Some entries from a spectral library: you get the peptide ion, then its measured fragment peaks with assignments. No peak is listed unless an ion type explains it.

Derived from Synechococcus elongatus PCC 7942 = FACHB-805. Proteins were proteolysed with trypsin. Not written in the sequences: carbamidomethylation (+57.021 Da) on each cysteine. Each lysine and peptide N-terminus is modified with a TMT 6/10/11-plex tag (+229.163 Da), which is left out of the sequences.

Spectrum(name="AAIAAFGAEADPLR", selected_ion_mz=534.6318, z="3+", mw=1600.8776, mz_values=[112.087, 120.081, 158.093, 173.092, 175.119, 183.149, 191.118, 193.132, 201.087, 205.097, 211.144, 219.113, 230.170, 258.109, 271.176, 273.212, 276.134, 288.204, 301.207, 344.249, 368.229, 372.244, 385.256, 457.334, 483.256, 485.328, 500.283, 528.371, 556.366, 571.320, 599.408, 627.403, 682.352, 700.363, 771.400, 774.473, 828.421, 831.492, 975.489], intensity_values=[2, 100, 4, 3, 29, 7, 2, 2, 4, 5, 4, 2, 20, 3, 2, 3, 4, 3, 8, 5, 12, 22, 75, 5, 2, 29, 5, 3, 61, 11, 3, 56, 2, 9, 5, 3, 14, 5, 2], label=["imm(R-NH3)", "imm(F)", "y1-NH3", "internal AE-CO", "y1", "internal PL-CO", "internal AF-CO", "y3^2+", "internal AE", "internal FG", "internal PL", "internal AF", "intact tag", "internal GAE", "y2-NH3", "a1", "internal AFG", "y2", "b1", "a2", "y3-NH3", "b2", "y3", "a3", "y4-NH3", "b3", "y4", "a4", "b4", "y5", "a5", "b5", "y6-H2O", "y6", "y7", "b6", "y8", "b7", "y9"])
Estimated probability: 0.99

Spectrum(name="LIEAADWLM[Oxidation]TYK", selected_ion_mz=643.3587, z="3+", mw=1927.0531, mz_values=[136.076, 159.092, 215.139, 230.170, 231.080, 243.134, 249.090, 261.127, 274.118, 302.114, 315.259, 343.254, 376.276, 428.344, 456.338, 539.340, 557.387, 585.381, 622.376, 628.424, 640.387, 656.418, 699.459, 723.424, 727.455, 769.412, 787.422, 836.508, 842.482, 1000.568, 1028.562, 1141.646], intensity_values=[9, 80, 3, 32, 2, 4, 2, 2, 3, 3, 5, 17, 42, 2, 15, 34, 3, 23, 4, 2, 33, 22, 2, 30, 13, 3, 8, 5, 100, 8, 14, 2], label=["imm(Y)", "imm(W)", "internal IE-CO", "intact tag", "internal M[Oxidation]T-H2O", "internal IE", "internal M[Oxidation]T", "internal LM[Oxidation]", "internal DW-CO", "internal DW", "a1", "b1", "y1", "a2", "b2", "y2", "a3", "b3", "y3-H2O", "a4", "y3", "b4", "a5", "y4-CH4SO", "b5", "y4-H2O", "y4", "y5-CH4SO", "b6", "a7", "b7", "b8"])
Estimated probability: 0.99

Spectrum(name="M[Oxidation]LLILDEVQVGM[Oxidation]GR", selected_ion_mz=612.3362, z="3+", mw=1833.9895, mz_values=[112.087, 158.093, 175.119, 230.170, 372.200, 377.205, 436.197, 471.268, 490.289, 535.266, 539.375, 599.327, 603.374, 652.460, 716.457, 880.572, 944.571], intensity_values=[7, 13, 55, 100, 20, 9, 12, 15, 22, 8, 16, 19, 32, 9, 26, 12, 11], label=["imm(R-NH3)", "y1-NH3", "y1", "intact tag", "y4-CH4SO", "b1", "y4", "y5-CH4SO", "b2", "y5", "b3-CH4SO", "y6-CH4SO", "b3", "b4-CH4SO", "b4", "b6-CH4SO", "b6"])
Estimated probability: 0.99